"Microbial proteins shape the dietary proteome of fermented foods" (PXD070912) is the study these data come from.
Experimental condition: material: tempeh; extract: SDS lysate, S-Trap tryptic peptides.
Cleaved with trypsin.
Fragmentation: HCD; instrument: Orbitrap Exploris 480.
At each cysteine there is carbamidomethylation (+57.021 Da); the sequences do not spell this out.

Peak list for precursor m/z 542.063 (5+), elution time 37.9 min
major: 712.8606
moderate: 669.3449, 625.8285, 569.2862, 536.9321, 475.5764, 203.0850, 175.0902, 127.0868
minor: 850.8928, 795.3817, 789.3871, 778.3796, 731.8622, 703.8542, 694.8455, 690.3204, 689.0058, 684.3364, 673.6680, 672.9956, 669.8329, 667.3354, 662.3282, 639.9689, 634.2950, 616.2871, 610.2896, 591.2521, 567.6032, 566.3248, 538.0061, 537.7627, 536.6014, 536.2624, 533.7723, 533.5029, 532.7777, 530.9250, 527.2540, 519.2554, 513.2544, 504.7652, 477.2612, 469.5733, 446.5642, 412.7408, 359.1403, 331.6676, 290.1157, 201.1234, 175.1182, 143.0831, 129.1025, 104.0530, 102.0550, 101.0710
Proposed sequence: DRDFGVVAEQQQQHHQEDQQKR (90%)
PTMs: none
Theoretical neutral mass: 2705.2655 Da
Backbone bonds with an ion: 6 of 21
Peak annotations:
| m/z | ion |
|---|---|
| 175.1182 | y1+ |
| 795.3817 | y12++ |
| 616.2871 | y14+++ |
| 639.9689 | y15+++ |
| 672.9956 | y16+++ |
| 591.2521 | b5+ |
| 690.3204 | b6+ |
| 789.3871 | b7+ |
| 850.8928 | y13-NH3++ |
| 662.3282 | a6+ |
| 101.0710 | immonium Q |
| 102.0550 | immonium E |